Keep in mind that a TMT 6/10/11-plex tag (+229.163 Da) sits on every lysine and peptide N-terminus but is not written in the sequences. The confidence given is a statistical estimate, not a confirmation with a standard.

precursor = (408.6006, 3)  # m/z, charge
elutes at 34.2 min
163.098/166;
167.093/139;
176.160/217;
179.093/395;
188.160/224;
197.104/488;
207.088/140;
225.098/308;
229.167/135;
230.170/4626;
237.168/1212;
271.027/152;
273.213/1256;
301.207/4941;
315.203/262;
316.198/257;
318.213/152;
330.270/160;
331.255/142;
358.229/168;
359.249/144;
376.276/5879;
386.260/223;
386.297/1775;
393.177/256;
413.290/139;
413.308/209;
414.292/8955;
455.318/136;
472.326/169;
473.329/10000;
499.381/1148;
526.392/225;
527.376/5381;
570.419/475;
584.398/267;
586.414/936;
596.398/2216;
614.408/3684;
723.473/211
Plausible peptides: {"ALISHPK": "99%"}
Modifications: only the fixed ones
Elemental formula: C51[13C]8H100N12[15N]2O13
Calculated monoisotopic mass: 1222.7803 Da
Precursor error: -0.3 ppm
Matched intensity: 92%
Cleavages seen: 6 of 6
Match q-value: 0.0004
Species: Drosophila melanogaster
Fragment ions:
* 197.104 = int SH-CO
* 207.088 = int SH-H2O
* 225.098 = int SH
* 230.170 = tag ion
* 237.168 = y2^2
* 273.213 = a1
* 301.207 = b1
* 359.249 = y1-NH3
* 376.276 = y1
* 386.297 = a2
* 414.292 = b2
* 455.318 = y2-H2O
* 473.329 = y2
* 499.381 = a3
* 527.376 = b3
* 586.414 = a4
* 596.398 = b4-H2O
* 614.408 = b4

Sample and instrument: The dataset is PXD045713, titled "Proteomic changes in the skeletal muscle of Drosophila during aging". The sample under study is from Drosophila melanogaster. Recorded for this sample: run type: fraction series; strain: w1118; material: thorax (skeletal muscle), male; mixed conditions: age 1 week and 8 weeks; fraction: 8. Enzyme used for proteolysis: trypsin. Acquisition details: instrument Orbitrap Fusion, fragmentation HCD.